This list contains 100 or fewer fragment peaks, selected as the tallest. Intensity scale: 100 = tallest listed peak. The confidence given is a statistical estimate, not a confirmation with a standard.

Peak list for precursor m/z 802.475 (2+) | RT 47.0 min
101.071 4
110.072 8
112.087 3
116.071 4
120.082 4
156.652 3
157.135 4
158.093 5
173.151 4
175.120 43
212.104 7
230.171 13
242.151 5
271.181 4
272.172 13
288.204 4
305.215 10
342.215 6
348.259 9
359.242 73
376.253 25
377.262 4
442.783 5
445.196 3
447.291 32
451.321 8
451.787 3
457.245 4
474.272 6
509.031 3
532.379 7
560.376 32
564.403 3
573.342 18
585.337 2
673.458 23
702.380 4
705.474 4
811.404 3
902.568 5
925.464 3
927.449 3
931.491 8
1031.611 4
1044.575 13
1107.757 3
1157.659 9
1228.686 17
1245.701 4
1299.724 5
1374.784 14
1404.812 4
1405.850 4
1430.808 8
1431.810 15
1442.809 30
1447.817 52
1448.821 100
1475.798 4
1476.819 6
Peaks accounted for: 175.120 -> y1 +R | 288.204 -> y2 +L | 359.242 -> y3 +A | 474.272 -> y4 +D | 573.342 -> y5 +V | 702.380 -> y6 +E | 931.491 -> y8 +QT | 1044.575 -> y9 +L | 1157.659 -> y10 +I | 1228.686 -> y11 +A | 376.253 -> b1 +[TMTpro]-A | 447.291 -> b2 +A | 560.376 -> b3 +I | 673.458 -> b4 +L | 902.568 -> b6 +QT | 1031.611 -> b7 +E | 1245.701 -> b9 +VD | 158.093 -> y1-17 | 271.181 -> y2-17 | 342.215 -> y3-17 | 457.245 -> y4-17 | 1299.724 -> b10-17 | 348.259 -> a1 | 532.379 -> a3 | 242.151 -> int LQ | 445.196 -> int TEVD | 101.071 -> imm. Q | 112.087 -> imm. R-17 | 305.215 -> whole tag
Peptide: [TMTpro]-AAILQTEVDALR (confidence 0.99)
Mods: a TMTpro tag on the N-terminus
Molecular formula: C64[13C]7H123N17[15N]2O22
Explained intensity: 53%
Bonds covered: 10 of 11

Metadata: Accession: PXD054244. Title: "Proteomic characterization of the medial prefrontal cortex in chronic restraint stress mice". The origin of the sample is Mus musculus. Medial prefrontal cortex lysed in SDS buffer with protease inhibitors, reduced with DTT, alkylated with iodoacetamide, acetone precipitated, digested, TMT labelled; LC-MS/MS on Orbitrap Fusion Lumos. Cleavage enzyme: trypsin. Instrument: Orbitrap Fusion Lumos.